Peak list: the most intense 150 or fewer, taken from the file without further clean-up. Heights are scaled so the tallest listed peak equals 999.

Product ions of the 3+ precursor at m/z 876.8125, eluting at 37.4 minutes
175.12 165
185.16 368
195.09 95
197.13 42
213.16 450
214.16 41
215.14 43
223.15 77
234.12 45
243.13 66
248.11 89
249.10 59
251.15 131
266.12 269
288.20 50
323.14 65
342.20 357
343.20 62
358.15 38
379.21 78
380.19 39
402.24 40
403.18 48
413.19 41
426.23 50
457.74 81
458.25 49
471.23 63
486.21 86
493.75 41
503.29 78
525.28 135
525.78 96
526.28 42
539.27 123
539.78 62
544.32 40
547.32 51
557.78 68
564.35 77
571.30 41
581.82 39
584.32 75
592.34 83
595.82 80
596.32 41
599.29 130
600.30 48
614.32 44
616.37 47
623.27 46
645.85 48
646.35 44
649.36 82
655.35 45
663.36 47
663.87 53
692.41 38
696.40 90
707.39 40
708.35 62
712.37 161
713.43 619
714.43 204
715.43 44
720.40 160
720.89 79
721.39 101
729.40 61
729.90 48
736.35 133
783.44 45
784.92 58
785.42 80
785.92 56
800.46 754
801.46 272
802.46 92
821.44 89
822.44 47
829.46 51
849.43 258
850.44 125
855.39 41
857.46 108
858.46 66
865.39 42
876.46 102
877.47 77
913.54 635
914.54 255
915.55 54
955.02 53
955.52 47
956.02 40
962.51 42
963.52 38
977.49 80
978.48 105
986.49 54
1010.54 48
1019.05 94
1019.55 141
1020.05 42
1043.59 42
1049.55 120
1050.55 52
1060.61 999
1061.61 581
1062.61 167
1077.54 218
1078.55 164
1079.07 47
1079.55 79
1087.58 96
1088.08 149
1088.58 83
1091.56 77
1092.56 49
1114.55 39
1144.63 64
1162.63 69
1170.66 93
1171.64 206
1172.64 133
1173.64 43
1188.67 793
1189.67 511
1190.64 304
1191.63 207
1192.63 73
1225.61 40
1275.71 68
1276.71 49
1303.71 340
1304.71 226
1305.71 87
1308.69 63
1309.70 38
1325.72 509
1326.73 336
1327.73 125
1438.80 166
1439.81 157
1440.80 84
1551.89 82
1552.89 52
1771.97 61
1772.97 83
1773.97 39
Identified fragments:
175.12,y1 +R
288.20,y2 +I
402.24,y3 +N
503.29,y4 +T
616.37,y5 +L
713.43,y6 +P
800.46,y7 +S
913.54,y8 +L
1060.61,y9 +F
1188.67,y10 +Q
1325.72,y11 +H
663.36,y11++
1438.80,y12 +L
1551.89,y13 +L
1771.97,y15 +GY
955.02,y16++ +H
1019.05,y18++ +GA
1087.58,y19++ +H
213.16,b2 +VL
342.20,b3 +E
592.34,b5 +IH
649.36,b6 +G
720.40,b7 +A
857.46,b8 +H
457.74,b9++ +G
1077.54,b10 +Y
539.27,b10++
595.82,b11++ +L
1303.71,b12 +L
720.89,b13++ +H
784.92,b14++ +Q
696.40,y6-NH3
783.44,y7-NH3
1043.59,y9-NH3
1170.66,y10-H2O
1171.64,y10-NH3
1308.69,y11-NH3
1010.54,y18-NH3++
1079.07,y19-NH3++
185.16,a2
564.35,a5
692.41,a7
829.46,a8
1049.55,a10
1275.71,a12
195.09,HG internal
197.13,LT-H2O internal
215.14,LT internal
223.15,IH-CO internal
243.13,LE internal
251.15,IH internal
266.12,HQ internal
323.14,GAHG internal
358.15,HGY internal
379.21,LHQ internal
380.19,EIH internal
403.18,HGAH internal
413.19,HQF internal
426.23,PLTN internal
471.23,HGYL internal
526.28,LHQF internal
214.16,b2 iso1
343.20,b3 iso1
458.25,b9++ iso1
539.78,b10++ iso1
596.32,b11++ iso1
663.87,y11++ iso1
714.43,y6 iso1
715.43,y6 iso2
721.39,b13++ iso1
785.42,b14++ iso1
785.92,b14++ iso2
801.46,y7 iso1
802.46,y7 iso2
858.46,b8 iso1
914.54,y8 iso1
915.55,y8 iso2
955.52,y16++ iso1
956.02,y16++ iso2
1019.55,y18++ iso1
1020.05,y18++ iso2
1050.55,a10 iso1
1061.61,y9 iso1
1062.61,y9 iso2
1078.55,b10 iso1
1079.55,b10 iso2
1088.08,y19++ iso1
1088.58,y19++ iso2
1172.64,y10-NH3 iso1
1173.64,y10-NH3 iso2
1189.67,y10 iso1
1276.71,a12 iso1
1304.71,b12 iso1
1305.71,b12 iso2
1309.70,y11-NH3 iso1
1326.73,y11 iso1
1327.73,y11 iso2
1439.81,y12 iso1
1552.89,y13 iso1
1772.97,y15 iso1
1773.97,y15 iso2
Call: VLEIHGAHGYLLHQFLSPLTNIR, probability 0.99
PTMs: none; Monoisotopic mass: 2627.4336 Da; Precursor mass error: -6.8 ppm; Explained intensity: 79%; Bonds covered: 21 of 22; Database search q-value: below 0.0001; Taxon: Flavobacterium johnsoniae; Precursor neutral mass: 2627.416 Da

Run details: Sample source (organism): Flavobacterium johnsoniae UW101. Recorded for this sample: strain: UW101; material: soluble fraction; extract: SDS-PAGE gel bands, trypsin digest. The peptides come from proteins digested with trypsin. Recorded on Orbitrap Fusion Lumos.